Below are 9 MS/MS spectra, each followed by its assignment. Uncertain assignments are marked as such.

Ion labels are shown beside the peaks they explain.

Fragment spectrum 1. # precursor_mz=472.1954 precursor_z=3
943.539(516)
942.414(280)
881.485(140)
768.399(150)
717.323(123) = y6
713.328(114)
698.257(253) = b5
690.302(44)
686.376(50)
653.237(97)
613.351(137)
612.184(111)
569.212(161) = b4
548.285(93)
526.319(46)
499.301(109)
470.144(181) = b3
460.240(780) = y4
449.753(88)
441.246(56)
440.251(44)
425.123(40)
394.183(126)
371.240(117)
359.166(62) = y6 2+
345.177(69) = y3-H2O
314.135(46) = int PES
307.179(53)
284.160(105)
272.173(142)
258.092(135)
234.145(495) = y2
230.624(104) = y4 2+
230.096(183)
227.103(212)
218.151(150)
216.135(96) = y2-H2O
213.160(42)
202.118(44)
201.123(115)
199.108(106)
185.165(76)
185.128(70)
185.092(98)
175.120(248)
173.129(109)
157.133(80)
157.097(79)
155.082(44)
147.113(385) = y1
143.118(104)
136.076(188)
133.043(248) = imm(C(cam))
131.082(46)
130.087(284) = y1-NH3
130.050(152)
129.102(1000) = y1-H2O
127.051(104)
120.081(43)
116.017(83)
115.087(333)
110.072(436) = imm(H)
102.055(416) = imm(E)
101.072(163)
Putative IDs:
1. (cam)-DC(cam)HVEPC(cam)PESK	40%
2. DC(cam)H(cam)VEPC(cam)PESK	25%
3. D(cam)C(cam)HVEPC(cam)PESK	5%
4. something else	30%
Same sequence; the site is what is uncertain.

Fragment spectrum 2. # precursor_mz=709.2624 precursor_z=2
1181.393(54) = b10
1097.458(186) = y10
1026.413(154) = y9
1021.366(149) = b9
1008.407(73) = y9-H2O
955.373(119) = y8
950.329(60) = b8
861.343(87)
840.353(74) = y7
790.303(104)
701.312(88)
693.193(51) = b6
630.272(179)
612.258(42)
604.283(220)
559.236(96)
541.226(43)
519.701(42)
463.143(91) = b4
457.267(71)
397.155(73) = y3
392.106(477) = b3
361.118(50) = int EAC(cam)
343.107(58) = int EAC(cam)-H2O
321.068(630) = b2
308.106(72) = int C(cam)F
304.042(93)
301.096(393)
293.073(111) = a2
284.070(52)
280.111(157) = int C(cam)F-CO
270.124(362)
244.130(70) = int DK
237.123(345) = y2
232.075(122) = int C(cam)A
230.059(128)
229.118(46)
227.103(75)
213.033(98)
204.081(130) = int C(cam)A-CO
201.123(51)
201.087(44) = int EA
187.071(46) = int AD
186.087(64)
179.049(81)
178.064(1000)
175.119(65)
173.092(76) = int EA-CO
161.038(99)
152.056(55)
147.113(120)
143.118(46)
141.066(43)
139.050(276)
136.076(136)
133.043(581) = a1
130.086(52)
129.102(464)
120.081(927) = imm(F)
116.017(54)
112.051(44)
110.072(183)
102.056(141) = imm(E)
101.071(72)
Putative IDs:
1. C(cam)C(cam)AADDKEAC(cam)FA	99%
Elemental formula: C55H84N16O22S3
Precursor error: -0.4 ppm
Bond coverage: 8 of 11

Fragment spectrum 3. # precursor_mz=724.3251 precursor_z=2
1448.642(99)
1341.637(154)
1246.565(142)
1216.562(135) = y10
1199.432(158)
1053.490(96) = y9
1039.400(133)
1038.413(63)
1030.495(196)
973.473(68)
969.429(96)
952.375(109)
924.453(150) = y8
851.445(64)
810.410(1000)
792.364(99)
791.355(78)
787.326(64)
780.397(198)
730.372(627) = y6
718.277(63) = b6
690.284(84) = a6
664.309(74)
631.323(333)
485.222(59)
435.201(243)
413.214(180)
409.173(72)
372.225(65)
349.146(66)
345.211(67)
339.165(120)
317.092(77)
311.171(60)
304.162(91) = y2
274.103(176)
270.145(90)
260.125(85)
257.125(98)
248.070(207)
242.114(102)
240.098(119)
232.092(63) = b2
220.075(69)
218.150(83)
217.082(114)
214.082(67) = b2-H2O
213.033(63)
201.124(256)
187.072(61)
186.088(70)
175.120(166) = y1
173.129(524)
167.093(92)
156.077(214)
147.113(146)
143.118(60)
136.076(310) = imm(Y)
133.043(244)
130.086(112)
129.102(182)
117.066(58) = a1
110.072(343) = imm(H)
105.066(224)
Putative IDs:
1. (cam)-SSYEGHPLSEER	65%
2. something else	35%

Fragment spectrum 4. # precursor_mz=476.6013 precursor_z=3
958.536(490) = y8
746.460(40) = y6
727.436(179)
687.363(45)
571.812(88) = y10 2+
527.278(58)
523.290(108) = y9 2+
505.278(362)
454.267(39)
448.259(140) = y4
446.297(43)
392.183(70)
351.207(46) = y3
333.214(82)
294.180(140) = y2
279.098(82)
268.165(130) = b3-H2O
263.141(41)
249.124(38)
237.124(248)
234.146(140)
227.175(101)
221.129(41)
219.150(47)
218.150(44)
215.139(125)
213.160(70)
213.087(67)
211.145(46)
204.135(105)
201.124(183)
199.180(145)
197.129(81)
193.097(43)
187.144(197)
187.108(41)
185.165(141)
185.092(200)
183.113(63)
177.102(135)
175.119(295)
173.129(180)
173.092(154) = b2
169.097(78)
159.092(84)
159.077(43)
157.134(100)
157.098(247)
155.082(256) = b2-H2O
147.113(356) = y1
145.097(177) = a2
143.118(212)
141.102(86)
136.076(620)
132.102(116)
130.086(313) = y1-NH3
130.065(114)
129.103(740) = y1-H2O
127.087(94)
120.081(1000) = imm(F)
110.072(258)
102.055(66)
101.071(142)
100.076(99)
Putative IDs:
1. ATLPSPDK(cam)LPGFK	60%
2. ATLPSPD(cam)KLPGFK	5%
3. something else	35%
Same sequence; the site is what is uncertain.

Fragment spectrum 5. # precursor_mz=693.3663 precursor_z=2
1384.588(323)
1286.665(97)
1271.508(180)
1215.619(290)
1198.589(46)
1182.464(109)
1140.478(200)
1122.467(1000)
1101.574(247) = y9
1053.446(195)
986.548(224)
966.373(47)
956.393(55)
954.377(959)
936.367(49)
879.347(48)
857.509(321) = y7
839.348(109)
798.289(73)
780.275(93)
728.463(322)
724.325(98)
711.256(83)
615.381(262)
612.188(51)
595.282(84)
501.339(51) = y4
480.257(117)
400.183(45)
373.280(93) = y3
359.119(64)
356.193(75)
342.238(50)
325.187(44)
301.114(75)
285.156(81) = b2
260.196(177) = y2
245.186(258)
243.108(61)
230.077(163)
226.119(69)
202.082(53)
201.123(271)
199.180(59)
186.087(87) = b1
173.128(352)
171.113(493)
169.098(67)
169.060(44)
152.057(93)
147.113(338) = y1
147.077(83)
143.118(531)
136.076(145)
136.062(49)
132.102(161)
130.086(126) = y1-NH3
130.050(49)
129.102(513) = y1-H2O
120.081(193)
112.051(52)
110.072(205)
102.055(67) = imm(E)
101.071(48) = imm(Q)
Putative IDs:
1. (cam)-QVEDDIQQLLK	30%
2. (cam)-QVDEDIQQLLK	5%
3. something else	65%
The order of two neighbouring residues is in doubt.

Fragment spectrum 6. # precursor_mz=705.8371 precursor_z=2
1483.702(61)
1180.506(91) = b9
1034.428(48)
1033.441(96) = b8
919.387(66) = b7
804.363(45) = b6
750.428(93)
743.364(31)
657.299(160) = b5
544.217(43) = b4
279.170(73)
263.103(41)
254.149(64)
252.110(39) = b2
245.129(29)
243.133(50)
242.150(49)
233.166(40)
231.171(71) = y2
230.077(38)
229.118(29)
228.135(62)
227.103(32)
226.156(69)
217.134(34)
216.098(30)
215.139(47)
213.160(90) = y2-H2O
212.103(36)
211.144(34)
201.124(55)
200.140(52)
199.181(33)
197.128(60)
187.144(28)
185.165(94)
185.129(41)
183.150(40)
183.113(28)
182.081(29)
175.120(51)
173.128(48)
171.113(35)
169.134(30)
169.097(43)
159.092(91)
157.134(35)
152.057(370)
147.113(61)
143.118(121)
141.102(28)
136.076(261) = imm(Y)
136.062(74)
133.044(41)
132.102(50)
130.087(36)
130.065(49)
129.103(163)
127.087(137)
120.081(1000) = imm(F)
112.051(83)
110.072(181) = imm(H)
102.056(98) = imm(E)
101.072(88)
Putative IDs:
1. HNYEIFDNFLV	85%
2. something else	15%
Elemental formula: C67H91N15O19
Precursor error: -1.4 ppm
Bond coverage: 7 of 10

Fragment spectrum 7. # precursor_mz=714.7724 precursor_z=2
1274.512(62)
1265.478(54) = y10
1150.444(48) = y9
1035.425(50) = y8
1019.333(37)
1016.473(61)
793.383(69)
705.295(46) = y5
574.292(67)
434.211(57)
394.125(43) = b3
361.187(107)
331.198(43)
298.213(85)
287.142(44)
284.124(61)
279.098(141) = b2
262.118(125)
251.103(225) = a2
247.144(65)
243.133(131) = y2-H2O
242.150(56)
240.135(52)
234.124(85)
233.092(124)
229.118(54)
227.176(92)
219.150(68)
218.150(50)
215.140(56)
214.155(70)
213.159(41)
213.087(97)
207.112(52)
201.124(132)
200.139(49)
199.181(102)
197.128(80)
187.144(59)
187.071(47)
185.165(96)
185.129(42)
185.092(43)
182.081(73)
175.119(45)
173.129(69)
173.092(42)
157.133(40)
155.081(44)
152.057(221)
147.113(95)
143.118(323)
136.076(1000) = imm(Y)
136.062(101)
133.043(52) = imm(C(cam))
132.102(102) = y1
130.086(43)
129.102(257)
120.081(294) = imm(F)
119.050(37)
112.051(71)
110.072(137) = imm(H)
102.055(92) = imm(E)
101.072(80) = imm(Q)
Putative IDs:
1. YDDSQDHFC(cam)EL	75%
2. something else	25%

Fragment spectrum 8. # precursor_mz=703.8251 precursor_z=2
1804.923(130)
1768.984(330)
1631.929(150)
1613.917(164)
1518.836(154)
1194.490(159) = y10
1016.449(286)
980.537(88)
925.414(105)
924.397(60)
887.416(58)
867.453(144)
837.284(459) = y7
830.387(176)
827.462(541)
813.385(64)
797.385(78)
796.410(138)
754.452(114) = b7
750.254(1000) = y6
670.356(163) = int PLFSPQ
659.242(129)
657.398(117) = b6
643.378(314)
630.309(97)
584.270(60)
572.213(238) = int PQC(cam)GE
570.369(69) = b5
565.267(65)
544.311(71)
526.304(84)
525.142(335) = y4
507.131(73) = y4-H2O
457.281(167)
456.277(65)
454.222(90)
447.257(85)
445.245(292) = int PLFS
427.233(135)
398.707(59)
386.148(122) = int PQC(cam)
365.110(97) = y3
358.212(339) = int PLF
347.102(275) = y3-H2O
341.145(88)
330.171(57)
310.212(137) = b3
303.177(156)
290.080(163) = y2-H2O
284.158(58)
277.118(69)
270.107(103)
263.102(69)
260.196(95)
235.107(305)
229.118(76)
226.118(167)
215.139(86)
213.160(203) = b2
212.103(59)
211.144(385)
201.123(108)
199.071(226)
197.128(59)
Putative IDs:
1. VIPLFSPQC(cam)GEC(cam)	99%
Elemental formula: C61H95N15O19S2
Precursor error: -1.0 ppm
Bond coverage: 7 of 11

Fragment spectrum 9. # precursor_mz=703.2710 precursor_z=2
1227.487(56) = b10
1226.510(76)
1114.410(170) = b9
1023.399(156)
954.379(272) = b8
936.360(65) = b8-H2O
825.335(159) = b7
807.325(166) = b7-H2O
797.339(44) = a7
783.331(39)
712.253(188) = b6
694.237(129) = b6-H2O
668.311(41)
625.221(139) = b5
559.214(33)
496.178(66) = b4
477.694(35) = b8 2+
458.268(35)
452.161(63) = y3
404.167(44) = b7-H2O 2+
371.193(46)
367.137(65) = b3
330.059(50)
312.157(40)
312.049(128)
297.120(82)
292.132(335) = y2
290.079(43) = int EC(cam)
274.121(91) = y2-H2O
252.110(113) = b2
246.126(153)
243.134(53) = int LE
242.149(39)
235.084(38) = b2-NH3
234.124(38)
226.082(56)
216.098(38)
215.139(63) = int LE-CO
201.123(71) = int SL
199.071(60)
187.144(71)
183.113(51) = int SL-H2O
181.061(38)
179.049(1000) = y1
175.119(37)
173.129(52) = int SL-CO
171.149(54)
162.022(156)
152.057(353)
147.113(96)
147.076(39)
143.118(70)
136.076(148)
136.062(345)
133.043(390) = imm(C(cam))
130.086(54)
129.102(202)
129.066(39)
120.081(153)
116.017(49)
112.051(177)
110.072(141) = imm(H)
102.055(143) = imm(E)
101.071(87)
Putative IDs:
1. NHDEESLEC(cam)LC(cam)	99%
Elemental formula: C54H84N16O24S2
Precursor error: -0.8 ppm
Bond coverage: 9 of 10

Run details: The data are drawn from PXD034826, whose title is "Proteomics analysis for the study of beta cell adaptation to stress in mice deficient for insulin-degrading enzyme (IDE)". The sample is from Mus musculus. The peptides come from proteins digested with trypsin. Spectra were acquired on timsTOF. Where isotope peaks gave a fragment's charge, it was converted to its singly charged m/z.